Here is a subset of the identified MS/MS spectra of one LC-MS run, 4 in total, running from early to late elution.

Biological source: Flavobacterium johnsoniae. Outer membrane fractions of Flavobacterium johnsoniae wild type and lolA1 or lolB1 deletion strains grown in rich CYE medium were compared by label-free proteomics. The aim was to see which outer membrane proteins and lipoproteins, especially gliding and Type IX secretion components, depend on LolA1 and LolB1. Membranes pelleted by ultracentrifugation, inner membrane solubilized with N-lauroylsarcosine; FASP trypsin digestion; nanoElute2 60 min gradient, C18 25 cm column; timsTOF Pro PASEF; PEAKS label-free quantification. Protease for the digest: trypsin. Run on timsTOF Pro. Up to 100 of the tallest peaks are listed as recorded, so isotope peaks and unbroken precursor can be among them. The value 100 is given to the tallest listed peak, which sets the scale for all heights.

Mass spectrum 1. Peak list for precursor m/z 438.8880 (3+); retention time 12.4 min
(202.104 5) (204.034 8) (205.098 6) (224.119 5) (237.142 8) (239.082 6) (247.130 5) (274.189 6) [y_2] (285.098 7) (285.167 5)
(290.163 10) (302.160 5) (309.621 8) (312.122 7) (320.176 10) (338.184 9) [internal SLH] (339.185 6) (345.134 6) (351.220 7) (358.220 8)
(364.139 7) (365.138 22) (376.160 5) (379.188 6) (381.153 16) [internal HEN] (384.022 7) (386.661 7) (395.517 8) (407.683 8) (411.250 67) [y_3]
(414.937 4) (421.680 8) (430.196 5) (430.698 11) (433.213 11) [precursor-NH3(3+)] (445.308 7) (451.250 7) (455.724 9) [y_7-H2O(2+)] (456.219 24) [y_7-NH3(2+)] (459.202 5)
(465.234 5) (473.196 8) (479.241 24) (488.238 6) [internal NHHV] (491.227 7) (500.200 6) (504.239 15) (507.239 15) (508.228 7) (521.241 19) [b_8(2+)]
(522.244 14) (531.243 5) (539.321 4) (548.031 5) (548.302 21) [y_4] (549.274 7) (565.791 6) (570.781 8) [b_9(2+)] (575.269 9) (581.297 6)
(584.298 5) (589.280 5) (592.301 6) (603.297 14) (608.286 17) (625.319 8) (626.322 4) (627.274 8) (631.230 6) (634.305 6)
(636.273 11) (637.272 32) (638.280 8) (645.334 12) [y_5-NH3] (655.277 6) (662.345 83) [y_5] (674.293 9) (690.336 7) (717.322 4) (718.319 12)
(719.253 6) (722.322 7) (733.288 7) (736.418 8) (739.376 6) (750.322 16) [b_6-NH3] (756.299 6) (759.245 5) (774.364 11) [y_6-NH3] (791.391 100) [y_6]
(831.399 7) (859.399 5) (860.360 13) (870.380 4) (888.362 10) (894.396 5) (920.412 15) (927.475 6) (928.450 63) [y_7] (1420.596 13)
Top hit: WSLHENHHVR
Probability correct: 99%
Also possible: none
Calculated mass: 1313.6378 Da
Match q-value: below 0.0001
Measured neutral mass: 1313.642 Da

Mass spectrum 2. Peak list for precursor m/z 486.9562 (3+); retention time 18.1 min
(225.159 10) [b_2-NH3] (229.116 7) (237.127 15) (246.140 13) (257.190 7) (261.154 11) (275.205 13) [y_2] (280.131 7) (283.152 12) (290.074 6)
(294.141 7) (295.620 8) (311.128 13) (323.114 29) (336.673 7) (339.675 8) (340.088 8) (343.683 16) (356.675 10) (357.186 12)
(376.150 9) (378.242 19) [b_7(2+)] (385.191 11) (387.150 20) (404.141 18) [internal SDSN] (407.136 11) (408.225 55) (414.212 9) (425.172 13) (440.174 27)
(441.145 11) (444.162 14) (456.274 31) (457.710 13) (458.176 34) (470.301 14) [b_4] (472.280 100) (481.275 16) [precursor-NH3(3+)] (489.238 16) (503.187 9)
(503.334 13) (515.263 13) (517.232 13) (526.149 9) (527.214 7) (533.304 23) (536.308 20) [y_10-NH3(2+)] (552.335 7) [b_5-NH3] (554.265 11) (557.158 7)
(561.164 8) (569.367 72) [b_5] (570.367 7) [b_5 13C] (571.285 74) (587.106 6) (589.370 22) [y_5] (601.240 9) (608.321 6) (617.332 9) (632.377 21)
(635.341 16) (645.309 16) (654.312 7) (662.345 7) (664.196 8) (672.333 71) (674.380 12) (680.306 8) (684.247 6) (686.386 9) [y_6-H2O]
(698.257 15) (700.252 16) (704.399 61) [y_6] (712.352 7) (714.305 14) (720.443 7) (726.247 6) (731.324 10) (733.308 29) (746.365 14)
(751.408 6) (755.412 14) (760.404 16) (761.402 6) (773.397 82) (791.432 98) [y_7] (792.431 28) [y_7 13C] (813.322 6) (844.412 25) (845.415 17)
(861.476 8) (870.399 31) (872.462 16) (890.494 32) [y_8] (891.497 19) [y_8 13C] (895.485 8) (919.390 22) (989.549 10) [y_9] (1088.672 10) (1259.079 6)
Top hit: LKEVVVSDSNLKK
Probability correct: 99%
Also possible: none
Calculated mass: 1457.8453 Da
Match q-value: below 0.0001
Measured neutral mass: 1457.847 Da

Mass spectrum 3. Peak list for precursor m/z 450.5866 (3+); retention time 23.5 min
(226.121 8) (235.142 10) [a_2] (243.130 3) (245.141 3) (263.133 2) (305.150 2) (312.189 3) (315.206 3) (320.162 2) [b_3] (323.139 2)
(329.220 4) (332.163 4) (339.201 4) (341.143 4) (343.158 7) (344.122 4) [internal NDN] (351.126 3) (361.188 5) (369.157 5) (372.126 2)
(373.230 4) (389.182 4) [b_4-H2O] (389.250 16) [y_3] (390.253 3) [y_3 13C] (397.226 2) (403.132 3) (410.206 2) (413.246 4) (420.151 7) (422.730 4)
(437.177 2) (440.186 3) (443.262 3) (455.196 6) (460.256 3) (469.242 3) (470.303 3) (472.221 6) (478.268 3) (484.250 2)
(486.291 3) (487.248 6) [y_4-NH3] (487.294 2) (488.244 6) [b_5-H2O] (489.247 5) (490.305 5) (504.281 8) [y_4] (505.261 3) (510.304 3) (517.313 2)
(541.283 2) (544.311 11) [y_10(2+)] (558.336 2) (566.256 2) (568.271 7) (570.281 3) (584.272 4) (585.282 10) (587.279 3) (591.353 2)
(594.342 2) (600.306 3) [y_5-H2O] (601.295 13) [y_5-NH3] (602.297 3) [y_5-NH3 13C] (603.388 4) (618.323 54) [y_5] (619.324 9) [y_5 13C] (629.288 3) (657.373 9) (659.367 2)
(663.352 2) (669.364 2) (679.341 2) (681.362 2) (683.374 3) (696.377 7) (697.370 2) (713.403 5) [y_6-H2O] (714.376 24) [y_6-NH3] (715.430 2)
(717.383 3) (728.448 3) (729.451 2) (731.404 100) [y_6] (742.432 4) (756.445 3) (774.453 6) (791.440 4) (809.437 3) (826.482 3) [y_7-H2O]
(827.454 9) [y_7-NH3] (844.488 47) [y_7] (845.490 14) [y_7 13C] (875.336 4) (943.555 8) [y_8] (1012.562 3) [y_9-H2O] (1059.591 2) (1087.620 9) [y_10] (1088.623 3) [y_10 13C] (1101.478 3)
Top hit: YVGSVILNDNKK
Probability correct: 99%
Also possible: none
Calculated mass: 1348.7351 Da
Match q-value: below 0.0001
Measured neutral mass: 1348.738 Da

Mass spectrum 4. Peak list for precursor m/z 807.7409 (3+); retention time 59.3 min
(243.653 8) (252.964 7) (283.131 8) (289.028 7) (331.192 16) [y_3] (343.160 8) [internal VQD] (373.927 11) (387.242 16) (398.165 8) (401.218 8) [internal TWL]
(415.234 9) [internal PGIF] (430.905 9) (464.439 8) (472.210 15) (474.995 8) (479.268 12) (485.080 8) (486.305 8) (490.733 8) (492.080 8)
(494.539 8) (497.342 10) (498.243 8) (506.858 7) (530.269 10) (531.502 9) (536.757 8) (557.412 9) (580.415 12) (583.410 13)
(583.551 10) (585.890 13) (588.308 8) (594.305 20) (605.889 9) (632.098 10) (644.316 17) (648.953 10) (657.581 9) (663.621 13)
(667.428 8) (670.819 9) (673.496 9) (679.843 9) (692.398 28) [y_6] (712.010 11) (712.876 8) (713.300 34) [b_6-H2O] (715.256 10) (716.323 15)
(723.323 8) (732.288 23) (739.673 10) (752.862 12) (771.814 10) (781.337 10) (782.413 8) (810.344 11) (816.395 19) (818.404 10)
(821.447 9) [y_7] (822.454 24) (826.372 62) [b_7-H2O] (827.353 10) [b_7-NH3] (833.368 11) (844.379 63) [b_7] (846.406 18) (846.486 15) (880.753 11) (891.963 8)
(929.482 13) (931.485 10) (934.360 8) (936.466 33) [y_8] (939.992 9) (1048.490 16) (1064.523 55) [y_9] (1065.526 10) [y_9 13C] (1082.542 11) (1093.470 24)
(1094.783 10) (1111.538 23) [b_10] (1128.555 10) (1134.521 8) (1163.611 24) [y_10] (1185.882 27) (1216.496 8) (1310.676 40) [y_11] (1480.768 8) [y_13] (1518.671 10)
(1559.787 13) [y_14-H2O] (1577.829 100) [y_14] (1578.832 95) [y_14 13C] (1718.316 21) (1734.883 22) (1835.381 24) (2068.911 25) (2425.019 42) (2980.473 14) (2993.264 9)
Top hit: EAENTWLPGIFVQDEITFSPK
Probability correct: 90%
Also possible: none
Calculated mass: 2420.1900 Da
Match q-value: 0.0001
Measured neutral mass: 2420.201 Da